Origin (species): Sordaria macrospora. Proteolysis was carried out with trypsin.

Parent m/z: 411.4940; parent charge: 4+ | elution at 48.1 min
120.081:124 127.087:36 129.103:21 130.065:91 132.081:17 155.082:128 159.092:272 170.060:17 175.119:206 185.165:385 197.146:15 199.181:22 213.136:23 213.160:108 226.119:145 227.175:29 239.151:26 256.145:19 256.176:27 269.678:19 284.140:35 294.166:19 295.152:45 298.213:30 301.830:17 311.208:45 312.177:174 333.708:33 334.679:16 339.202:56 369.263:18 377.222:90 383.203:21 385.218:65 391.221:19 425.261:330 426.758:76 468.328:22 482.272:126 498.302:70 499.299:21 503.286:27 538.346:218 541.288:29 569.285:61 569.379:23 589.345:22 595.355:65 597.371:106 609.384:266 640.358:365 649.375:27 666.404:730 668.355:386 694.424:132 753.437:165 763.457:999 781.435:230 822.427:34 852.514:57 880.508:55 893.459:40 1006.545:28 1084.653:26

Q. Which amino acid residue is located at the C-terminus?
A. R (arginine).

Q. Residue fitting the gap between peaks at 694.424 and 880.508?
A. Difference 186.084, in line with tryptophan (W) (residue mass 186.079).

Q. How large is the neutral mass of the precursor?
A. First m/z − 1.00728, then × 4: 1641.947 Da.

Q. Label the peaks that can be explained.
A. 175.12 = y1 +R; 312.18 = y2 +H; 425.26 = y3 +I; 213.14 = y3²⁺; 538.35 = y4 +L; 269.68 = y4²⁺; 609.38 = y5 +A; 666.40 = y6 +G; 333.71 = y6²⁺; 763.46 = y7 +P; 213.16 = b2 +VL; 468.33 = b4 +VR; 597.37 = b5 +E; 694.42 = b6 +P; 880.51 = b7 +W; 294.17 = y2-H2O; 295.15 = y2-NH3; 649.38 = y6-NH3; 339.20 = b6-NH3²⁺; 185.17 = a2; 569.38 = a5; 852.51 = a7; 127.09 = internal PG-CO; 155.08 = internal PG; 199.18 = internal LI-CO; 226.12 = internal PGA; 227.18 = internal LI; 256.15 = internal PW-CO; 256.18 = internal VR; 284.14 = internal PW; 298.21 = internal ALI; 369.26 = internal LVR; 383.20 = internal REP; 385.22 = internal VRE; 482.27 = internal VREP; 498.30 = internal LVRE; 569.29 = internal REPW; 589.35 = internal PGALIH; 159.09 = imm(W)

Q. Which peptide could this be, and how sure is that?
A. VLVREPWPGALIHR
Chance of being right: 99%
Other candidates: none found

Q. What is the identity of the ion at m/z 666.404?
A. The ion observed at m/z 666.404 is y6. It represents the last 6 residues (GALIHR), charge 1+.

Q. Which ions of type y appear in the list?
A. y1, y2, y3, y4, y5, y6 and y7.